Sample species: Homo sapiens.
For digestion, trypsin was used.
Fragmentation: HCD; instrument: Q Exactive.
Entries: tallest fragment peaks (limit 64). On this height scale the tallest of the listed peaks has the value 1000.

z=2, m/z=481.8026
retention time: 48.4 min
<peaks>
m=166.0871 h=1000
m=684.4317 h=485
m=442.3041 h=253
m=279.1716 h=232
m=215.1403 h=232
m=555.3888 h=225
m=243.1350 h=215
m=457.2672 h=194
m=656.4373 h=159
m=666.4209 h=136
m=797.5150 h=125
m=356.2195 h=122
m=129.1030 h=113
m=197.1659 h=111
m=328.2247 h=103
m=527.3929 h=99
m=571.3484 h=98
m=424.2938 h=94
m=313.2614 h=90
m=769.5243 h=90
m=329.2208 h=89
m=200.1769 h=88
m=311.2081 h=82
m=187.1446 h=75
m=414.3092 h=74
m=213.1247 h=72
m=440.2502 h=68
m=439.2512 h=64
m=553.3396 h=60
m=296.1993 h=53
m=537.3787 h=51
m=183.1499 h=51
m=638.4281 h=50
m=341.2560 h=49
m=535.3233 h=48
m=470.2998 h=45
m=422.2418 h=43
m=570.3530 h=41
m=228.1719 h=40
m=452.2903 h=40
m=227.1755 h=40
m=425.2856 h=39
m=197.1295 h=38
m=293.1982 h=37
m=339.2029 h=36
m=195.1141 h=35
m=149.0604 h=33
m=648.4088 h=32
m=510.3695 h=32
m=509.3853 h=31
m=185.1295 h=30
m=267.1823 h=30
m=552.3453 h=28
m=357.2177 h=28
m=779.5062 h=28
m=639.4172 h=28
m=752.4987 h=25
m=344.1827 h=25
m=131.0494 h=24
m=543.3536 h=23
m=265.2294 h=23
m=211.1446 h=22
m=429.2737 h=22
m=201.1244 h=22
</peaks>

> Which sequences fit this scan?
1) KVTILELF: secure, 99%

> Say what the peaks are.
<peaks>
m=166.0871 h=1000 y_1
m=684.4317 h=485 b_6
m=442.3041 h=253 b_4
m=279.1716 h=232 y_2
m=215.1403 h=232 internal TI
m=555.3888 h=225 b_5
m=243.1350 h=215 internal LE
m=457.2672 h=194 internal TILE
m=656.4373 h=159 a_6
m=666.4209 h=136 b_6-H2O
m=797.5150 h=125 b_7
m=356.2195 h=122 internal ILE
m=129.1030 h=113 ?
m=197.1659 h=111 ?
m=328.2247 h=103 internal TIL
m=527.3929 h=99 a_5
m=571.3484 h=98 ?
m=424.2938 h=94 b_4-H2O
m=313.2614 h=90 ?
m=769.5243 h=90 a_7
m=329.2208 h=89 b_3
m=200.1769 h=88 a_2
m=311.2081 h=82 b_3-H2O
m=187.1446 h=75 internal TI-CO
m=414.3092 h=74 a_4
m=213.1247 h=72 ?
m=440.2502 h=68 ?
m=439.2512 h=64 ?
m=553.3396 h=60 ?
m=296.1993 h=53 ?
m=537.3787 h=51 b_5-H2O
m=183.1499 h=51 ?
m=638.4281 h=50 ?
m=341.2560 h=49 ?
m=535.3233 h=48 ?
m=470.2998 h=45 ?
m=422.2418 h=43 ?
m=570.3530 h=41 ?
m=228.1719 h=40 b_2
m=452.2903 h=40 ?
m=227.1755 h=40 internal IL
m=425.2856 h=39 ?
m=197.1295 h=38 internal TI-H2O
m=293.1982 h=37 ?
m=339.2029 h=36 ?
m=195.1141 h=35 ?
m=149.0604 h=33 ?
m=648.4088 h=32 ?
m=510.3695 h=32 ?
m=509.3853 h=31 ?
m=185.1295 h=30 ?
m=267.1823 h=30 ?
m=552.3453 h=28 ?
m=357.2177 h=28 ?
m=779.5062 h=28 b_7-H2O
m=639.4172 h=28 ?
m=752.4987 h=25 ?
m=344.1827 h=25 ?
m=131.0494 h=24 ?
m=543.3536 h=23 ?
m=265.2294 h=23 ?
m=211.1446 h=22 b_2-NH3
m=429.2737 h=22 ?
m=201.1244 h=22 internal VT
</peaks>

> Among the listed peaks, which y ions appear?
y1 and y2.

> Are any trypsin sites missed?
No cut occurred after K1, so the count is 1.